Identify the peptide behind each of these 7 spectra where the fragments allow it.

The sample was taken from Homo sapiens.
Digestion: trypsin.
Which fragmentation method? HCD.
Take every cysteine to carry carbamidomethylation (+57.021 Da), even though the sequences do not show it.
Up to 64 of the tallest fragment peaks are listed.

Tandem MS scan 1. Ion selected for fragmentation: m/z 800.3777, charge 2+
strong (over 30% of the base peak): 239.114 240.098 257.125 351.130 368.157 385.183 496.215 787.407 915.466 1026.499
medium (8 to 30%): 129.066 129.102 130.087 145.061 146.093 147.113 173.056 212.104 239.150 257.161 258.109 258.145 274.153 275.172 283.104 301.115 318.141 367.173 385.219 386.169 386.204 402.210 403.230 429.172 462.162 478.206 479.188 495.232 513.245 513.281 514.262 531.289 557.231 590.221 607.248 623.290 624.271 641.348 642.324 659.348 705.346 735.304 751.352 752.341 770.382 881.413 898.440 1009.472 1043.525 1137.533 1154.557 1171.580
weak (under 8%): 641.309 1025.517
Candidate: [Carbamyl]-EQQQQQQQQQQK
Confidence: confident, 99%
Calculated monoisotopic mass: 1598.7397 Da | Mass error: +0.7 ppm
Assignments: y1 = 147.113; y2 = 275.172; y3 = 403.230; y4 = 531.289; y5 = 659.348; y6 = 787.407; y7 = 915.466; y8 = 1043.525; y9 = 1171.580; b1 = 173.056; b2 = 301.115; b3 = 429.172; b4 = 557.231; y1-18 = 129.102; y1-17 = 130.087; y2-18 = 257.161; y2-17 = 258.145; y3-18 = 385.219; y3-17 = 386.204; y4-18 = 513.281; y4-17 = 514.262; y5-17 = 642.324; y6-17 = 770.382; y7-17 = 898.440; y8-17 = 1026.499; y9-17 = 1154.557; b2-18 = 283.104; a1 = 145.061; int(QQQ) = 385.183; int(QQQQ) = 513.245

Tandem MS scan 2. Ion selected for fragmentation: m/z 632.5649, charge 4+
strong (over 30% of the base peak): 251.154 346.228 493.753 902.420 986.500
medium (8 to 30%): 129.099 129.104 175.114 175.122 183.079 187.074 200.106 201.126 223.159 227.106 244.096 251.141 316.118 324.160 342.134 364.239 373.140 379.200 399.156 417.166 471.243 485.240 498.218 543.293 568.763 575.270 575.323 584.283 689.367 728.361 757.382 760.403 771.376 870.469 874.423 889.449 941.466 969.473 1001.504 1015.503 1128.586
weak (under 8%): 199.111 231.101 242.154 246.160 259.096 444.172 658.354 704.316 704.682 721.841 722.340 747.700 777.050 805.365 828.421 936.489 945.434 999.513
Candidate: KKGQEADLEAGGEEVPEANGSAGKR
Confidence: fairly confident, 90%
Calculated monoisotopic mass: 2526.2310 Da | Mass error: -0.2 ppm
Assignments: y1 = 175.122; y6 = 575.323; y7 = 689.367; y8 = 760.403; y9 = 889.449; y10 = 986.500; y10^2 = 493.753; y11^2 = 543.293; b2^2 = 129.104; b7 = 757.382; b7^2 = 379.200; b8 = 870.469; b9 = 999.513; b14^2 = 721.841; b15^2 = 771.376; y5-17^2 = 251.141; y10-17 = 969.473; y10-17^2 = 485.240; b12-17^2 = 584.283; int(QEAD) = 444.172; b14^2 13C = 722.340

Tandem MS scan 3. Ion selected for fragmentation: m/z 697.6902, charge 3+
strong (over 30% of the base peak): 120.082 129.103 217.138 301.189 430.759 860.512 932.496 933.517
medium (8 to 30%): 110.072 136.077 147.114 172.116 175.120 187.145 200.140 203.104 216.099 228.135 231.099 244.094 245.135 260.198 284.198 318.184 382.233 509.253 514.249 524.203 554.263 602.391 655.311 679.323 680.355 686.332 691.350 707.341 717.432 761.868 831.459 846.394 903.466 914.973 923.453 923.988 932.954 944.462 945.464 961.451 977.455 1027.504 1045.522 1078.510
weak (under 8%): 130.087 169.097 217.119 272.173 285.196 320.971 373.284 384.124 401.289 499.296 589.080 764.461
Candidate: MIQDGKGDVTITNDGATILK at M+1
Confidence: fairly confident, 85%
Calculated monoisotopic mass: 2089.0725 Da
Assignments: y1 = 147.114; y2 = 260.198; y3 = 373.284; y3^2 = 187.145; y6 = 602.391; y7 = 717.432; y8 = 831.459; y9 = 932.496; b2 = 245.135; b9 = 944.462; b10 = 1045.522; y1-18 = 129.103; y1-17 = 130.087; y18-17^2 = 914.973; b10-18 = 1027.504; b10-18^2 = 514.249; a2 = 217.138; int(DGA) = 244.094; b9 13C = 945.464

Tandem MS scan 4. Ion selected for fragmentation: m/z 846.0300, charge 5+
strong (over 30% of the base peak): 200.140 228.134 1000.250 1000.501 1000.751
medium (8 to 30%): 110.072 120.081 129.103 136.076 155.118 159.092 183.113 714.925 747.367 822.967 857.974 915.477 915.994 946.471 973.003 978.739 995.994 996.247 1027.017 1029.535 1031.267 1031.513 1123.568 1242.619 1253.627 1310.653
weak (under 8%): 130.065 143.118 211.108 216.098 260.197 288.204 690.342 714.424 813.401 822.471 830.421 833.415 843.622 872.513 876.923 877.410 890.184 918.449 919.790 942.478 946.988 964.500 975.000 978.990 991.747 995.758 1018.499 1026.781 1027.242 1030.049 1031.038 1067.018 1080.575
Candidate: NLSQILSDREEIAHNMQ[Deamidated]STLDDATDAWGIKVERVEIK
Confidence: tentative, 40%
Other candidates: NLSQILSDREEIAHNMQSTLDDATDAWGIKVERVEIK at M+1 - doubtful, 35%; NLSQILSDREEIAHN[Deamidated]MQSTLDDATDAWGIKVERVEIK - doubtful, 10%
Assignments (first sequence): y2 = 260.197; y7 = 872.513; y12^2 = 714.424; y14^2 = 822.471; y15^2 = 857.974; y16^2 = 915.477; y17^2 = 973.003; y18^2 = 1029.535; y20^2 = 1123.568; y22^2 = 1253.627; y23^2 = 1310.653; y24^3 = 919.790; b2 = 228.134; y1-18 = 129.103; y17-17^2 = 964.500; b2-17 = 211.108; a2 = 200.140; H immonium = 110.072; W immonium = 159.092; y14^2 13C = 822.967

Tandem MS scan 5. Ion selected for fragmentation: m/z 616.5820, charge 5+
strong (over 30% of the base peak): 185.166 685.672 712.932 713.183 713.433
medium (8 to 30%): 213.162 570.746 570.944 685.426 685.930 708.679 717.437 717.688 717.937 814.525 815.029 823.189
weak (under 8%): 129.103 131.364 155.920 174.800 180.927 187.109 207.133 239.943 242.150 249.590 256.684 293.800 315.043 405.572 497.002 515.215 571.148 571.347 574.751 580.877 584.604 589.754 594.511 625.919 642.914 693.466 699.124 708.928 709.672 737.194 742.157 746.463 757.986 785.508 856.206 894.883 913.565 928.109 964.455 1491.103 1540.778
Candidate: VLQGDVNEIQKVKLEILTVKFKKRPR
Confidence: fairly confident, 90%
Calculated monoisotopic mass: 3077.8441 Da | Mass error: +9.6 ppm
Assignments: y11^2 = 693.466; y12^2 = 757.986; y13^2 = 814.525; y15^2 = 928.109; y18^3 = 742.157; y20^3 = 823.189; y21^3 = 856.206; y23^3 = 913.565; b2 = 213.162; a2 = 185.166; y13^2 13C = 815.029

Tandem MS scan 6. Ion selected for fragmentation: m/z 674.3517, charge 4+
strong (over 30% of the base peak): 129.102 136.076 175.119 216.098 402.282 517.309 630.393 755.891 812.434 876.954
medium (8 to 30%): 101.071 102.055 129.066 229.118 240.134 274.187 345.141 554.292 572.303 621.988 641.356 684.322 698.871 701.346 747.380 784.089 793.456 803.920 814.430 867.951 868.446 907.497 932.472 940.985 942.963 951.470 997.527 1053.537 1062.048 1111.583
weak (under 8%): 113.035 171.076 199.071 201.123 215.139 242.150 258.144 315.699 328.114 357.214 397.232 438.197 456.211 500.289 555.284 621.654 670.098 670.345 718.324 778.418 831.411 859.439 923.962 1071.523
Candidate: TNEKVELQELNDRFANYIDKVR
Confidence: confident, 99%
Calculated monoisotopic mass: 2693.3773 Da | Mass error: +0.1 ppm
Assignments: y1 = 175.119; y2 = 274.187; y3 = 402.282; y4 = 517.309; y5 = 630.393; y5^2 = 315.699; y6 = 793.456; y6^2 = 397.232; y7 = 907.497; y10^2 = 641.356; y11^2 = 698.871; y12^2 = 755.891; y13^2 = 812.434; y14^2 = 876.954; y15^2 = 940.985; y16^2 = 997.527; y17^2 = 1062.048; y18^2 = 1111.583; y19^3 = 784.089; b2 = 216.098; b3 = 345.141; b5 = 572.303; b6 = 701.346; b7 = 814.430; b9 = 1071.523; b16^2 = 951.470; y12-17^2 = 747.380; y13-17^2 = 803.920; y14-18^2 = 867.951; y14-17^2 = 868.446; y15-17^2 = 932.472; b2-17 = 199.071; b3-17 = 328.114; b4-17 = 456.211; b5-18 = 554.292; b6-17 = 684.322; b16-17^2 = 942.963; p-17^4 = 670.098; int(VE-28) = 201.123; int(VE) = 229.118; int(EK-18) = 240.134; int(LQ) = 242.150; int(EK) = 258.144; int(EKV) = 357.214; Q immonium = 101.071; E immonium = 102.055; Y immonium = 136.076; p-17^4 13C = 670.345

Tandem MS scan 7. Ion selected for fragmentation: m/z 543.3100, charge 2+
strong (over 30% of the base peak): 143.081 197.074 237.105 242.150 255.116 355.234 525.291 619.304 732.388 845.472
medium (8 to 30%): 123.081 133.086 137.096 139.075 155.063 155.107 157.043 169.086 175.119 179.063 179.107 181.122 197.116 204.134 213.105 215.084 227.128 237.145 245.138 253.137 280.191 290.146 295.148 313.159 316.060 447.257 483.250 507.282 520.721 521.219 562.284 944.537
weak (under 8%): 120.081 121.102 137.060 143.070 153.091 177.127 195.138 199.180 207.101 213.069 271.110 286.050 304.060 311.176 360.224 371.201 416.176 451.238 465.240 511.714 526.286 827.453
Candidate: [Acetyl]-VVLIGDSGVGK
Confidence: confident, 99%
Calculated monoisotopic mass: 1084.6128 Da | Mass error: -6.8 ppm
Assignments: y2 = 204.134; y4 = 360.224; y5 = 447.257; y6 = 562.284; y7 = 619.304; y8 = 732.388; y9 = 845.472; y10 = 944.537